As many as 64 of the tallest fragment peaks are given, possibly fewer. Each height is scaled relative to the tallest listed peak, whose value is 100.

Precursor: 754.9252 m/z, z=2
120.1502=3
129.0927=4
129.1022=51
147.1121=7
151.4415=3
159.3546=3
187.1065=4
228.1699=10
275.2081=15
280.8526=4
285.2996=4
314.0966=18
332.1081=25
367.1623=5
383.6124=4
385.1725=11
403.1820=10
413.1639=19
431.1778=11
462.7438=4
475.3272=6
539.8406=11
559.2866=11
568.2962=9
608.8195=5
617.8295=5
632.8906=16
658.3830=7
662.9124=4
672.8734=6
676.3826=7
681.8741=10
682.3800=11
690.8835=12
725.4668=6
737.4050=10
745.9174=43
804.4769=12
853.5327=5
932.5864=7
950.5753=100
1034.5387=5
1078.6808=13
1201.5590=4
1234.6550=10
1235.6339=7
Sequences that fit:
- EDSVKPGAHLTVKK (prob. 0.99)
Modifications: none
Molecular formula: C66H113N19O21
Share of listed intensity explained: 80%
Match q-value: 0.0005
Species: Homo sapiens
Precursor neutral mass: 1507.836 Da
What each peak is:
120.1502=3 = ?
129.0927=4 = ?
129.1022=51 = y1-H2O
147.1121=7 = y1
151.4415=3 = ?
159.3546=3 = ?
187.1065=4 = internal SV
228.1699=10 = internal VK
275.2081=15 = y2
280.8526=4 = ?
285.2996=4 = ?
314.0966=18 = b3-H2O
332.1081=25 = b3
367.1623=5 = ?
383.6124=4 = ?
385.1725=11 = ?
403.1820=10 = a4
413.1639=19 = b4-H2O
431.1778=11 = b4
462.7438=4 = ?
475.3272=6 = y4
539.8406=11 = y10(2+)
559.2866=11 = b11-H2O(2+)
568.2962=9 = b11(2+)
608.8195=5 = b12-H2O(2+)
617.8295=5 = b12(2+)
632.8906=16 = y12(2+)
658.3830=7 = ?
662.9124=4 = ?
672.8734=6 = b13-H2O(2+)
676.3826=7 = ?
681.8741=10 = b13(2+)
682.3800=11 = b13(2+) isotope
690.8835=12 = ?
725.4668=6 = y6
737.4050=10 = ?
745.9174=43 = parent-H2O(2+)
804.4769=12 = ?
853.5327=5 = y8
932.5864=7 = ?
950.5753=100 = y9
1034.5387=5 = b10
1078.6808=13 = y10
1201.5590=4 = ?
1234.6550=10 = b12
1235.6339=7 = ?

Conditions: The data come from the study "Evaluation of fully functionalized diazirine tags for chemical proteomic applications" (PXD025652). The sample comes from Homo sapiens. Protease for the digest: trypsin. The spectra come from Orbitrap Fusion Lumos, and fragmentation was by HCD.